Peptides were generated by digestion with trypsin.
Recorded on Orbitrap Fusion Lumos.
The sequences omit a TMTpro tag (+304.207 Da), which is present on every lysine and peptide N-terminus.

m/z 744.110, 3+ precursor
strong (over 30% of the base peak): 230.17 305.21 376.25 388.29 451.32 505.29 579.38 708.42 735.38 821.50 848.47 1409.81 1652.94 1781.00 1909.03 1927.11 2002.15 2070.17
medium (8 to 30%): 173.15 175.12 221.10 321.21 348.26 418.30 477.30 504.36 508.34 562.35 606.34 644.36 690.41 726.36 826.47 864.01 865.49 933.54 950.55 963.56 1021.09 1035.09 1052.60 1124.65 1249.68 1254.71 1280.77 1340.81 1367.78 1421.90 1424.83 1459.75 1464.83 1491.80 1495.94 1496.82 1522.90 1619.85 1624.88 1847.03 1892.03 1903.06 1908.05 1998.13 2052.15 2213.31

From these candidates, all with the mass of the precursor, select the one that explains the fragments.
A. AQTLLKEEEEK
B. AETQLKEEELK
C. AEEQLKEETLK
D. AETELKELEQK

AETELKELEQK, candidate D.

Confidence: firm
Peak annotations: 305.21 = whole tag; 451.32 = y1+; 579.38 = y2+; 735.38 = b4+; 821.50 = y4+; 376.25 = b1+; 708.42 = y3+; 848.47 = b5+; 1409.81 = b7+; 505.29 = b2+; 950.55 = y5+; 606.34 = b3+; 1522.90 = b8+; 1495.94 = y7+; 1280.77 = b6+; 562.35 = y2-NH3+; 348.26 = a1+; 690.41 = y3-H2O+; 826.47 = b9++; 477.30 = a2+